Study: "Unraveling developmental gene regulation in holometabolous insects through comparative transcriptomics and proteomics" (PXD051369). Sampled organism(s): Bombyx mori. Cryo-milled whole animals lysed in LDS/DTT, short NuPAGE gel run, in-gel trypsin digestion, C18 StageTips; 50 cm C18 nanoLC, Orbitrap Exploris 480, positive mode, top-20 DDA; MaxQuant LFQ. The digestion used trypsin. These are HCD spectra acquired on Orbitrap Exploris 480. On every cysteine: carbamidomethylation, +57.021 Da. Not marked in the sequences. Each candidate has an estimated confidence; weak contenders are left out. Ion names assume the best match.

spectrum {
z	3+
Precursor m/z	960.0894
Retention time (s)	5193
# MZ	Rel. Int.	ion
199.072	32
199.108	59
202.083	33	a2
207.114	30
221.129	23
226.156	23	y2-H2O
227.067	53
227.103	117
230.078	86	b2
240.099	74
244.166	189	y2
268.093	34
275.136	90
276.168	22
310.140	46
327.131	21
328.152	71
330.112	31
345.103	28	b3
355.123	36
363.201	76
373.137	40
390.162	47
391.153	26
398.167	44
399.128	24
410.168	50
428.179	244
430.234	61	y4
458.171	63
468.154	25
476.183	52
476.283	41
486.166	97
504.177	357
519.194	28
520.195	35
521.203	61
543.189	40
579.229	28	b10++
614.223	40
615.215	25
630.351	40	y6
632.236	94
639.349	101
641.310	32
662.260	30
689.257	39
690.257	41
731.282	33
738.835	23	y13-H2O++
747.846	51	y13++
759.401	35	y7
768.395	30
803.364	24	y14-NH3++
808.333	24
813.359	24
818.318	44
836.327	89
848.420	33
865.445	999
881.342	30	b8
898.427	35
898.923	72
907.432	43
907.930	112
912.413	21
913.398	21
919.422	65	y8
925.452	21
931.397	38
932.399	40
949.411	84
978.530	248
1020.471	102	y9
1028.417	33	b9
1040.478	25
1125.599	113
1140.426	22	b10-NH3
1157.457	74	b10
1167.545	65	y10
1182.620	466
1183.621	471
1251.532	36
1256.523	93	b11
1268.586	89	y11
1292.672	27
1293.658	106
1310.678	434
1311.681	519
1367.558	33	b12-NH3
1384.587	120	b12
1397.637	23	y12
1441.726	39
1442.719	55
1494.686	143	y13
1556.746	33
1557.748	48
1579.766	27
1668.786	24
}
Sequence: NDDDGVQHFEVQPETFTCESIGEPK
Confidence: 0.99
Modified residues: only the fixed ones; Elemental formula: C122H180N32O47S; Calculated monoisotopic mass: 2877.2399 Da; Matched intensity: 18%; Backbone bonds with an ion: 16 of 24; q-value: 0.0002; Protein: Juvenile hormone binding protein (Q7Z1Z7); Residues: 152-176; Organism: Bombyx mori; Neutral mass: 2877.246 Da; Order not shown by the fragments: N1-D2, D4-H8, S20-I21, G22-E23, P24-K25